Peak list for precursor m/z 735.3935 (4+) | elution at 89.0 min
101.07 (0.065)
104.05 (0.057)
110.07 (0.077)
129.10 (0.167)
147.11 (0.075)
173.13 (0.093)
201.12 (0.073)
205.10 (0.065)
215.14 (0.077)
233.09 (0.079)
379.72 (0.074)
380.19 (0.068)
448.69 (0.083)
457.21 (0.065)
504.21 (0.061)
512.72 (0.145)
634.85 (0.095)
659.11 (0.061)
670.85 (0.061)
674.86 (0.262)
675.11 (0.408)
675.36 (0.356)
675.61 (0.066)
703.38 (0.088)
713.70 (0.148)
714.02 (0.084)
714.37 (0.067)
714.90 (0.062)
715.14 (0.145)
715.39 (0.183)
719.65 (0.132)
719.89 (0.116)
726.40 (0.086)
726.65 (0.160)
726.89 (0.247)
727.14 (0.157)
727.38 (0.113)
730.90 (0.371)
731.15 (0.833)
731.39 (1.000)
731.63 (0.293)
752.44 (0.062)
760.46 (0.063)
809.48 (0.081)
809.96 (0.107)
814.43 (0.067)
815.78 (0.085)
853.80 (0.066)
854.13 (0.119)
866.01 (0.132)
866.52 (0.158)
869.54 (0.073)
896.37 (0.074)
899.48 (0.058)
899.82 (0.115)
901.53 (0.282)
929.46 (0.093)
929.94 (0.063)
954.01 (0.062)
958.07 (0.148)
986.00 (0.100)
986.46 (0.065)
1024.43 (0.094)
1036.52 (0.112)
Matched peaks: 147.11 [y1]; 760.46 [y6]; 752.44 [y12²⁺]; 809.48 [y13²⁺]; 866.01 [y14²⁺]; 901.53 [y15²⁺]; 958.07 [y16²⁺]; 853.80 [y22³⁺]; 899.48 [y23³⁺]; 674.86 [y23⁴⁺]; 380.19 [b3]; 896.37 [b8]; 448.69 [b8²⁺]; 1024.43 [b9]; 512.72 [b9²⁺]; 129.10 [y1-H2O]; 504.21 [b9-NH3²⁺]; 215.14 [a2]; 730.90 [p-H2O⁴⁺]; 731.15 [p-NH3⁴⁺]; 101.07 [imm. Q]; 104.05 [imm. M]; 110.07 [imm. H]; 675.11 [y23⁴⁺+i]; 675.36 [y23⁴⁺+2i]; 731.39 [p-NH3⁴⁺+i]; 866.52 [y14²⁺+i]; 899.82 [y23³⁺+i]
Suggested sequence: ELHDSEGQQLALNKEIM[Oxidation]ILKDKLEK [90%]
Chemical formula: C127H216N34O43S
Calculated mass: 2937.5481 Da
Backbone bonds with an ion: 10 of 24
Source protein: Serine/threonine-protein kinase MRCK alpha (CDC42BPA, Q5VT25)
Organism: Homo sapiens
Neutral mass: 2937.545 Da
Order not shown by the fragments: E1-L2, D4-Q8, K14-L19, K20-E24

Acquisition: The material is from Homo sapiens. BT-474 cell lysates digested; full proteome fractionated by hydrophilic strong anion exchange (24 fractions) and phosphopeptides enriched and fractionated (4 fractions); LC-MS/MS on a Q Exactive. Recorded for this sample: material: cultured breast cancer cells; fraction: 01. Digestion protease: trypsin. Fragmentation = HCD.